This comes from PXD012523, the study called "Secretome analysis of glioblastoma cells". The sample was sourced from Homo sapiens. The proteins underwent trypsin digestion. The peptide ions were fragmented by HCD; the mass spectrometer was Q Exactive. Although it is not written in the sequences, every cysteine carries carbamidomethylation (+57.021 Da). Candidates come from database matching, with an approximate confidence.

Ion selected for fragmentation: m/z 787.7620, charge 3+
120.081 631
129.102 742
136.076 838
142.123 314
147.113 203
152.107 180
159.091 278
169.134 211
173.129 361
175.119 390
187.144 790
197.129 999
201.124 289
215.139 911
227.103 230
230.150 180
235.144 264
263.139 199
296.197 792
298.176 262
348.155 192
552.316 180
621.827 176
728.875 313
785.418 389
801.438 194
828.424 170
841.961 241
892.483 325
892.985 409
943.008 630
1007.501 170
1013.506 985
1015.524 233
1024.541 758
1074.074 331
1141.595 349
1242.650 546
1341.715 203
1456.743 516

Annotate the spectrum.
b2-18 (197.129); y8 (1013.506); b2 (215.139); immonium Y (136.076); b3-18 (296.197); a2 (187.144); y17^2+ (1024.541); immonium F (120.081); y16^2+ (943.008); y10 (1242.650); y12 (1456.743); y15^2+ M+1 (892.985); y1 (175.119); y13^2+ (785.418); internal TV-28 (173.129); y9 (1141.595); y18^2+ (1074.074); y15^2+ (892.483); y12^2+ (728.875); internal TV (201.124); internal VY-28 (235.144); y14^2+ (841.961); y11 (1341.715); internal VY (263.139); internal TK (230.150); y4 (552.316); y10^2+ (621.827); y6 (828.424)

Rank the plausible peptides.
1. LTVYTTLIDVTKGQFETYLR [0.99]

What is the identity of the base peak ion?
At m/z 197.129: b2-18, corresponding to the first 2 residues (LT), charge 1+ after loss of water.

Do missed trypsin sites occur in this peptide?
Uncut after K12; total 1.

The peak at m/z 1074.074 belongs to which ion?
At m/z 1074.074: y18^2+, corresponding to the last 18 residues (VYTTLIDVTKGQFETYLR), charge 2+.